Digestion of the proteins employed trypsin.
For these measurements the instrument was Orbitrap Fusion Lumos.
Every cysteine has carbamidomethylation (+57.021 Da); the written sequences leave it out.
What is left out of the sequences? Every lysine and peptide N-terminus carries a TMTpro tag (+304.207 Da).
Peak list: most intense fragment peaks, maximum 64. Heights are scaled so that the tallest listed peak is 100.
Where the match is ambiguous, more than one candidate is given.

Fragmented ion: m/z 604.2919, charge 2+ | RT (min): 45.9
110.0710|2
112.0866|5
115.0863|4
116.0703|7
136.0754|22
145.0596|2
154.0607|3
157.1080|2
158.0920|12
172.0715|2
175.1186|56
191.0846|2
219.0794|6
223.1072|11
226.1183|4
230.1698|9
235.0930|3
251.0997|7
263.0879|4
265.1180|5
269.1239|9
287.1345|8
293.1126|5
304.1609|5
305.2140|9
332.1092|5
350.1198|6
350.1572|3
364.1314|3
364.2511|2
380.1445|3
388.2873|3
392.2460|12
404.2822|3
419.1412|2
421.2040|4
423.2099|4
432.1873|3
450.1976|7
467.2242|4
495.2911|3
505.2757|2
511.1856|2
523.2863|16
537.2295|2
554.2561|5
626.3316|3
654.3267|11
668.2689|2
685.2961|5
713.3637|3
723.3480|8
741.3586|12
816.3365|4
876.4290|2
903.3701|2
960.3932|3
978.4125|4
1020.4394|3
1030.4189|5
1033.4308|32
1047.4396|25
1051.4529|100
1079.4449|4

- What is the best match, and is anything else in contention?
  SMMSYER, almost certain

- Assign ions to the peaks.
  * 175.1186 = y1
* 304.1609 = y2
* 467.2242 = y3
* 554.2561 = y4
* 685.2961 = y5
* 816.3365 = y6
* 392.2460 = b1
* 523.2863 = b2
* 654.3267 = b3
* 741.3586 = b4
* 157.1080 = y1-H2O
* 158.0920 = y1-NH3
* 287.1345 = y2-NH3
* 450.1976 = y3-NH3
* 537.2295 = y4-NH3
* 668.2689 = y5-NH3
* 505.2757 = b2-H2O
* 723.3480 = b4-H2O
* 364.2511 = a1
* 495.2911 = a2
* 626.3316 = a3
* 713.3637 = a4
* 332.1092 = int(MMS-H2O)
* 350.1198 = int(MMS)
* 380.1445 = int(SYE)
* 511.1856 = int(MSYE)
* 112.0866 = immonium R-NH3
* 136.0754 = immonium Y
* 305.2140 = intact tag

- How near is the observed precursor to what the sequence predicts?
  Error -0.4 ppm vs. calculated m/z 604.2922.